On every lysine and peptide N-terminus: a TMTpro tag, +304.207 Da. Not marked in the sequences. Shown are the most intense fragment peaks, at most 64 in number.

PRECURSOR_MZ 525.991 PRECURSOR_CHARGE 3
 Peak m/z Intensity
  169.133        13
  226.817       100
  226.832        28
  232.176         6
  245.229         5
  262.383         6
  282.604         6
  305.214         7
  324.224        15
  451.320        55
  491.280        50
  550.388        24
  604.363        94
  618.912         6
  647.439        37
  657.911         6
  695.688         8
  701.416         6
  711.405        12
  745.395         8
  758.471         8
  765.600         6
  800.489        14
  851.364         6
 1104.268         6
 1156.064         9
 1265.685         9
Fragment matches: 305.21 -> tag ion | 324.22 -> y3^2 | 451.32 -> y1 | 491.28 -> b2 | 550.39 -> y2 | 604.36 -> b3 | 647.44 -> y3 | 701.42 -> b4 | 758.47 -> y4-H2O | 800.49 -> b5
Candidates, best first:
#1 ADLPVEPVK: 99%
Calculated monoisotopic mass: 1574.9529 Da
Intensity explained: 57%
Backbone bonds with an ion: 7 of 8
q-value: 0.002
Precursor neutral mass: 1574.951 Da
Stretches of unproven order: A1-D2

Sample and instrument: enzyme=trypsin. Acquisition was done on Orbitrap Fusion Lumos.